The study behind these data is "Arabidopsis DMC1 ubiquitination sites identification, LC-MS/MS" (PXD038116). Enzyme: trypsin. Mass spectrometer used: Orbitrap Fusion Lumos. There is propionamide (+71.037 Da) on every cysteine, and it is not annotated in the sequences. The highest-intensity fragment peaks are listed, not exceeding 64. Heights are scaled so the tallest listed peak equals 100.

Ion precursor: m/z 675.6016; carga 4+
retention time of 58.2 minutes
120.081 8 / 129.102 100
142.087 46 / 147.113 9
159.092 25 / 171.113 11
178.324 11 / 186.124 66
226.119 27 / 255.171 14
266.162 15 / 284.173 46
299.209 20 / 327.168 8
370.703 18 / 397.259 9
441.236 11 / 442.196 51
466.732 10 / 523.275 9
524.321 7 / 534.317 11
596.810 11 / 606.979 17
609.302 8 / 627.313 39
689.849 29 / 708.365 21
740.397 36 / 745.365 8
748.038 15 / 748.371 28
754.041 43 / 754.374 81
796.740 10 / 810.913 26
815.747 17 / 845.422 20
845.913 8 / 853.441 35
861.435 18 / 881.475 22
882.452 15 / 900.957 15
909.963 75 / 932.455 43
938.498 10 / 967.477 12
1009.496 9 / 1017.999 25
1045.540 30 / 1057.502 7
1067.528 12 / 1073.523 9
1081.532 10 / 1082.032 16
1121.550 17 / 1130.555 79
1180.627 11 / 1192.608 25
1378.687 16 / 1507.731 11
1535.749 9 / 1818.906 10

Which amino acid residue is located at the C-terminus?
K, that is, lysine.

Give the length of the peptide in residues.
22 amino acid residues.

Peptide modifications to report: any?
Yes, acetylation on the N-terminus.

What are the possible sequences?
  [Acetyl]-VLGKPQTDPTLEWFLSHCHIHK (99%)

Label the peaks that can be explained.
y1 147.113
y2 284.173
y3 397.259
y4 534.317
y5 708.365
y6 845.422
y7 932.455
y7++ 466.732
y8 1045.540
y8++ 523.275
y9 1192.608
y9++ 596.810
y10 1378.687
y10++ 689.849
y11 1507.731
y11++ 754.374
y12++ 810.913
y13++ 861.435
y14 1818.906
y14++ 909.963
y14+++ 606.979
y15++ 967.477
y16++ 1017.999
y17++ 1082.032
y18++ 1130.555
y18+++ 754.041
y19+++ 796.740
y20+++ 815.747
y21+++ 853.441
b1 142.087
b2 255.171
b8 881.475
b8++ 441.236
y1-H2O 129.102
y2-H2O 266.162
y11-H2O++ 745.365
y14-H2O++ 900.957
y16-NH3++ 1009.496
y17-NH3++ 1073.523
y18-H2O++ 1121.550
internal-LG 171.113
internal-GK 186.124
internal-PQ 226.119
internal-LGK 299.209
internal-PQT 327.168
internal-PQTD 442.196
internal-PTLEW 627.313
immonium F 120.081
immonium W 159.092

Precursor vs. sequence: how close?
Using the theoretical m/z of 675.5995, one obtains an error of +3.1 ppm.